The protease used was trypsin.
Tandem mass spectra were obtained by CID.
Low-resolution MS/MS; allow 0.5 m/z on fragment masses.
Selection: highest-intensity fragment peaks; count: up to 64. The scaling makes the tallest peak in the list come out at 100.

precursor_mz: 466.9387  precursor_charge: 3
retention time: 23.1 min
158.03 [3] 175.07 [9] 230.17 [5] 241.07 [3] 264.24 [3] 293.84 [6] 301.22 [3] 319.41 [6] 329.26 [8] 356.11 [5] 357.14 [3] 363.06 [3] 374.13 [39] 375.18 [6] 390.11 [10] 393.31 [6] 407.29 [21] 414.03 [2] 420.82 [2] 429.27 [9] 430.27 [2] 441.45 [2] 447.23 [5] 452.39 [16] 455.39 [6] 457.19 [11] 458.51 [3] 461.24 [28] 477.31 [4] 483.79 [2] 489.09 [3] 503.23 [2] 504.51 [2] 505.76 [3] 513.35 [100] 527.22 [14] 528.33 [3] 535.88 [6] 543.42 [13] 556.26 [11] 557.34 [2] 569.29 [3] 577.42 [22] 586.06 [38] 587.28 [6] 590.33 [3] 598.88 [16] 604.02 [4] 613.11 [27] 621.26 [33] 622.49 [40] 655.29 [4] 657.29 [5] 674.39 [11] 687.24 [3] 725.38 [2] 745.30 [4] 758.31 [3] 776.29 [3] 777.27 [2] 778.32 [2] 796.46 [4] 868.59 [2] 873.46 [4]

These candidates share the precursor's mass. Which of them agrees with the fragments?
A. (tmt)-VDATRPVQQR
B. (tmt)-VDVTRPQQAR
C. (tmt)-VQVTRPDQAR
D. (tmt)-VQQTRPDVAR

Option C, (tmt)-VQVTRPDQAR. The matched b and y ions number 4 for A, 9 for B, 15 for C and 10 for D.

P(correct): 99%
Assignments:
* 175.07 = y1
* 374.13 = y3
* 489.09 = y4
* 586.06 = y5
* 535.88 = y9^2+
* 457.19 = b2
* 556.26 = b3
* 657.29 = b4
* 407.29 = b5^2+
* 513.35 = b7^2+
* 577.42 = b8^2+
* 613.11 = b9^2+
* 158.03 = y1-NH3
* 356.11 = y3-H2O
* 301.22 = a1
* 429.27 = a2
* 527.22 = y9-NH3^2+ or y9-H2O^2+
* 461.24 = p-H2O^3+
* 375.18 = y3 isotope
* 557.34 = b3 isotope